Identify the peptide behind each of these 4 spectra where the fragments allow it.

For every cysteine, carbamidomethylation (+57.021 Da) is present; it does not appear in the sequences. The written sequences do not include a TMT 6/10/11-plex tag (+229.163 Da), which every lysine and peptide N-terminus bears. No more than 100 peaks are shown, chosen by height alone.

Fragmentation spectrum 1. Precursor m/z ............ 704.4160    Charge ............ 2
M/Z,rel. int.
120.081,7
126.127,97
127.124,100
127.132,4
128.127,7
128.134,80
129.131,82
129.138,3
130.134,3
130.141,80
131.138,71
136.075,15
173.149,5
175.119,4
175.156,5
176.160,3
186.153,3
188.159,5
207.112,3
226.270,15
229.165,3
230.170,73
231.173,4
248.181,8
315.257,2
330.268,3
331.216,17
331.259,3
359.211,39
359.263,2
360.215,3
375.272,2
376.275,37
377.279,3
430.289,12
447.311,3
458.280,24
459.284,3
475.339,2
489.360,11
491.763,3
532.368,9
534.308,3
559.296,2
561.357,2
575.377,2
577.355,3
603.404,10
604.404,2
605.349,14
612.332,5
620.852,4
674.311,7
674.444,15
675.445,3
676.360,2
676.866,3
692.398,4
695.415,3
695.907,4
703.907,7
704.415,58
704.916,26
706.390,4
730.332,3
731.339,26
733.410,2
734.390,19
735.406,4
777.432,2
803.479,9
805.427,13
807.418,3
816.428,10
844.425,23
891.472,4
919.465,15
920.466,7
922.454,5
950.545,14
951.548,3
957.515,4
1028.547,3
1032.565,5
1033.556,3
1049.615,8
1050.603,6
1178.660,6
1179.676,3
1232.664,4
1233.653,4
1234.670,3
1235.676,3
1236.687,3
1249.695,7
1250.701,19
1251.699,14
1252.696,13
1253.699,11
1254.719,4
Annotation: y1 +K (376.275) | y2 +L (489.360) | y3 +N (603.404) | y4 +A (674.444) | y5 +E (803.479) | y6 +F (950.545) | y7 +V (1049.615) | b1 +E (359.211) | b2 +V (458.280) | b3 +F (605.349) | b4 +E (734.390) | b5 +A (805.427) | b6 +N (919.465) | a1 (331.216) | a2 (430.289) | a3 (577.355) | a4 (706.390) | a5 (777.432) | a6 (891.472) | parent-H2O++ (695.415) | parent-NH3++ (695.907) | parent++ (704.415) | imm. F (120.081) | tag ion (230.170) | reporter (126.127) | reporter (127.124) | reporter (127.132) | reporter (128.127) | reporter (128.134) | reporter (129.131) | reporter (129.138) | reporter (130.134) | reporter (130.141) | reporter (131.138) | tag ion M+1 (231.173) | b1 M+1 (360.215) | y1 M+1 (377.279) | b2 M+1 (459.284) | y3 M+1 (604.404) | y4 M+1 (675.445) | parent++ M+1 (704.916) | b6 M+1 (920.466) | y6 M+1 (951.548)
Match: EVFEANLK
Est. probability: 99%
Next best: none
Elemental formula: C59[13C]8H108N12[15N]2O18 | Share of listed intensity explained: 75% | Residues whose order the peaks leave open: none

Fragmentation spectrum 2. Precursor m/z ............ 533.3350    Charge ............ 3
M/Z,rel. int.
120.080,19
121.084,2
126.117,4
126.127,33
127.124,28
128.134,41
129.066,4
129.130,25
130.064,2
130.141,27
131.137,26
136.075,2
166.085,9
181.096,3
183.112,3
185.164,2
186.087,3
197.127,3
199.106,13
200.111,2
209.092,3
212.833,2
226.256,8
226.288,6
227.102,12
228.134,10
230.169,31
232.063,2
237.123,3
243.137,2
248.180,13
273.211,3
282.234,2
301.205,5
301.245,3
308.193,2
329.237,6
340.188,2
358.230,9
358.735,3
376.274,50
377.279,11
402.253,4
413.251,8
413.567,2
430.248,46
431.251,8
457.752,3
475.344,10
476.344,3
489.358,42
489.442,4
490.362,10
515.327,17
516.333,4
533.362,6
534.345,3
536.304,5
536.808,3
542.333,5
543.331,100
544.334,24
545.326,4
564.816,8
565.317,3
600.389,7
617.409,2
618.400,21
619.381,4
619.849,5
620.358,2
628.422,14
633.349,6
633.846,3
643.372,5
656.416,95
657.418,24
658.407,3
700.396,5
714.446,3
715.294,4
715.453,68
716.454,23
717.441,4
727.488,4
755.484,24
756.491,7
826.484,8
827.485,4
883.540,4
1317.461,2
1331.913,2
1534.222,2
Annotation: y1 +K (376.274) | y2 +L (489.358) | y3 +E (618.400) | y4 +P (715.453) | y4++ (358.230) | b1 +A (301.205) | b2 +E (430.248) | b3 +L (543.331) | b4 +I (656.416) | b5 +V (755.484) | b6 +Q (883.540) | y3-H2O (600.389) | y5-NH3 (826.484) | y5-H2O++ (413.251) | a1 (273.211) | a2 (402.253) | a4 (628.422) | a5 (727.488) | int(PE-CO) (199.106) | int(PE-H2O) (209.092) | int(PE) (227.102) | int(VQ) (228.134) | int(PEL) (340.188) | tag ion (230.169) | reporter (126.117) | reporter (126.127) | reporter (127.124) | reporter (128.134) | reporter (129.130) | reporter (130.141) | reporter (131.137) | int(PE-CO) M+1 (200.111) | y4++ M+1 (358.735) | y1 M+1 (377.279) | b2 M+1 (431.251) | y2 M+1 (490.362) | b3 M+1 (544.334) | b4 M+1 (657.418) | y4 M+1 (716.454) | b5 M+1 (756.491) | y5-NH3 M+1 (827.485)
Match: AELIVQPELK
Est. probability: 99%
Next best: none
Elemental formula: C68[13C]8H130N14[15N]2O20 | Share of listed intensity explained: 79% | Residues whose order the peaks leave open: none

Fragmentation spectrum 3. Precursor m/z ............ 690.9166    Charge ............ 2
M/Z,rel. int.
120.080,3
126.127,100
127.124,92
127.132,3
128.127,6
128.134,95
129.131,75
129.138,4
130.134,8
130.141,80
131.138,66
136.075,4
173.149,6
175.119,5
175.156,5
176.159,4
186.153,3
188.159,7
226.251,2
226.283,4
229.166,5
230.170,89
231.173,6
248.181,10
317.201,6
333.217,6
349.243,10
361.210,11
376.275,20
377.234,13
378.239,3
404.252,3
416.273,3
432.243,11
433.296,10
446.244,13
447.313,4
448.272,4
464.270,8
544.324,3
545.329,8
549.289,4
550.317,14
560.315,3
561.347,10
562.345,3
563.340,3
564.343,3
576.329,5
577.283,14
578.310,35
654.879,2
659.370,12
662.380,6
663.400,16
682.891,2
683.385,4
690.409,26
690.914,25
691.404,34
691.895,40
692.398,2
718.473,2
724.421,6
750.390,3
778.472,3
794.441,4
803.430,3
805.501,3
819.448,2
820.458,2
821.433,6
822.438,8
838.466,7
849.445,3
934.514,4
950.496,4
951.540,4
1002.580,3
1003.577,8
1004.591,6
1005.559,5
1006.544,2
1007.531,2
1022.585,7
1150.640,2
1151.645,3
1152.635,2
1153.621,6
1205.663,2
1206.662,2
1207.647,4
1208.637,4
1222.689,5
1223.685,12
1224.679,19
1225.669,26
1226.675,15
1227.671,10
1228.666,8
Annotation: y1 +K (376.275) | y2 +A (447.313) | y5 +SAL (718.473) | y6 +S (805.501) | b1 +F (377.234) | b2 +A (448.272) | b3 +Q (576.329) | b5 +SS (750.390) | b6 +A (821.433) | b7 +L (934.514) | b8 +A (1005.559) | b6-H2O (803.430) | a1 (349.243) | parent++ (690.914) | imm. F (120.080) | tag ion (230.170) | reporter (126.127) | reporter (127.124) | reporter (127.132) | reporter (128.127) | reporter (128.134) | reporter (129.131) | reporter (129.138) | reporter (130.134) | reporter (130.141) | reporter (131.138) | tag ion M+1 (231.173) | b1 M+1 (378.239)
Match: FAQSSALAK
Est. probability: 90%
Next best: none
Elemental formula: C57[13C]8H107N13[15N]2O17 | Share of listed intensity explained: 57% | Residues whose order the peaks leave open: none

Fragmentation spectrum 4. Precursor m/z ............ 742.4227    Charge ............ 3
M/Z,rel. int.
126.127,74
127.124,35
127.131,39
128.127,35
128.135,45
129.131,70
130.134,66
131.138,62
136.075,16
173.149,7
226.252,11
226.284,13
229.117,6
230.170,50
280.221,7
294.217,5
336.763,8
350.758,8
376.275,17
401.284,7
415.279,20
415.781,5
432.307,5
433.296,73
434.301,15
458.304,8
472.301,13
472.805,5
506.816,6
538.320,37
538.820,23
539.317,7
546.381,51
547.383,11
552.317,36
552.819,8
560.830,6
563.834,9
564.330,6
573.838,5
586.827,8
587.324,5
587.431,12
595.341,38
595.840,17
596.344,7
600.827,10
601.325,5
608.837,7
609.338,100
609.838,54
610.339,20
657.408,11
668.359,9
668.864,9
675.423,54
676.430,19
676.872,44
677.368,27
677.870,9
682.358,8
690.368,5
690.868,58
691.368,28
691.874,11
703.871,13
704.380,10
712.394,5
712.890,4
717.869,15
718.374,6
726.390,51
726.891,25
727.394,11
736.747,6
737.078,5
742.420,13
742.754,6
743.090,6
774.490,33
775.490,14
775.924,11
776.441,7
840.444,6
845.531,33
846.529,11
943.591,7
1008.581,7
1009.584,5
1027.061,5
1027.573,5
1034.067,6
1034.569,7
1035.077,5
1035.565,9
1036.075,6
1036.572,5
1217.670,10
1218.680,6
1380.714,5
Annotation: y1 +K (376.275) | y2 +G (433.296) | y3 +L (546.381) | y4 +E (675.423) | y5 +V (774.490) | y6 +A (845.531) | y7 +Y (1008.581) | b1 +K (587.431) | b1++ (294.217) | b2++ +I (350.758) | b3++ +E (415.279) | b4 +N (943.591) | b4++ (472.301) | b5++ +C (552.317) | b6 +N (1217.670) | b6++ (609.338) | b7++ +Y (690.868) | b8++ +A (726.390) | b9++ +V (775.924) | b10++ +E (840.444) | y4-H2O (657.408) | b6-NH3++ (600.827) | b7-NH3++ (682.358) | b8-NH3++ (717.869) | parent-NH3+++ (736.747) | parent+++ (742.420) | int(VE) (229.117) | imm. Y (136.075) | tag ion (230.170) | reporter (126.127) | reporter (127.124) | reporter (127.131) | reporter (128.127) | reporter (128.135) | reporter (129.131) | reporter (130.134) | reporter (131.138) | b3++ M+1 (415.781) | y2 M+1 (434.301) | b4++ M+1 (472.805) | y3 M+1 (547.383) | b5++ M+1 (552.819) | b6-NH3++ M+1 (601.325) | b6++ M+1 (609.838) | b6++ M+2 (610.339) | y4 M+1 (676.430) | b7++ M+1 (691.368) | b7++ M+2 (691.874) | b8-NH3++ M+1 (718.374) | b8++ M+1 (726.891) | b8++ M+2 (727.394) | parent-NH3+++ M+1 (737.078) | parent+++ M+1 (742.754) | parent+++ M+2 (743.090) | y5 M+1 (775.490) | y6 M+1 (846.529) | y7 M+1 (1009.584) | b6 M+1 (1218.680)
Match: KIENCNYAVELGK
Est. probability: 50%
Next best: KLENCNYAVELGK (confidence 50%)

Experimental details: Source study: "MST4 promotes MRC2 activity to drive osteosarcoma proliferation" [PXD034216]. Taxon: Homo sapiens. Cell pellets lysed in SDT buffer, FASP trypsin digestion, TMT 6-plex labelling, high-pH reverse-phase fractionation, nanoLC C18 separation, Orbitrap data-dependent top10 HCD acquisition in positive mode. Experimental condition: strain: SaOS-2; material: osteosarcoma cells; tmt mix: MST4 overexpression and empty vector control, three replicates each. Peptides were generated by digestion with trypsin. Acquired on Orbitrap Fusion with HCD.